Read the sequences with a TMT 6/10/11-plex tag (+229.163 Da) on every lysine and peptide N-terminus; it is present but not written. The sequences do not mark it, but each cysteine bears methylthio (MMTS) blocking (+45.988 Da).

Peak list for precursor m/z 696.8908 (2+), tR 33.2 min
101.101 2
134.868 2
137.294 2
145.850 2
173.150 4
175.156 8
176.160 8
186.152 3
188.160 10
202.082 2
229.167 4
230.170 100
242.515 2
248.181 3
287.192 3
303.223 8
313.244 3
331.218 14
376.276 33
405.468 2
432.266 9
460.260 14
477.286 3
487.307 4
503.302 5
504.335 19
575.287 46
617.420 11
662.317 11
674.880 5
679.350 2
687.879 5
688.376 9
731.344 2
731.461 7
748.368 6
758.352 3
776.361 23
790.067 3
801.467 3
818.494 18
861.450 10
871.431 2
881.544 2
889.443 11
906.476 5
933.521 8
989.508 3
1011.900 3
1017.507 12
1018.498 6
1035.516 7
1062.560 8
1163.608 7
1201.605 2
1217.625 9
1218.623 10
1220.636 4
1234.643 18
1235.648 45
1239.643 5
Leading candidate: TEDSNLQK
ID confidence: 99%
Modifications: only the fixed ones; Molecular formula: C53[13C]8H103N13[15N]2O21; Share of listed intensity explained: 67%; Bond coverage: 7 of 7; Protein: Monocarboxylate transporter 2 (SLC16A7, G1SIY0); Residues: 215-222; Taxon: Oryctolagus cuniculus
Peak labels: 202.08 -> internal-SN | 230.17 -> whole tag | 303.22 -> a(1) | 331.22 -> b(1) | 376.28 -> y(1) | 432.27 -> a(2) | 460.26 -> b(2) | 487.31 -> y(2)-NH3 | 504.34 -> y(2) | 575.29 -> b(3) | 617.42 -> y(3) | 662.32 -> b(4) | 687.88 -> prec-H2O^2 | 688.38 -> prec-NH3^2 | 731.46 -> y(4) | 748.37 -> a(5) | 758.35 -> b(5)-H2O | 776.36 -> b(5) | 801.47 -> y(5)-NH3 | 818.49 -> y(5) | 861.45 -> a(6) | 871.43 -> b(6)-H2O | 889.44 -> b(6) | 933.52 -> y(6) | 989.51 -> a(7) | 1017.51 -> b(7) | 1062.56 -> y(7)

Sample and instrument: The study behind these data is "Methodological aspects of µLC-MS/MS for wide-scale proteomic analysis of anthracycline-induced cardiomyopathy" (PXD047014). Species: Oryctolagus cuniculus. Sample conditions: strain: New Zealand White; material: left ventricular myocardium; tmt channels: daunorubicin-treated and saline control, 3 animals each. enzyme=trypsin. Fragmentation: HCD; instrument: Q Exactive.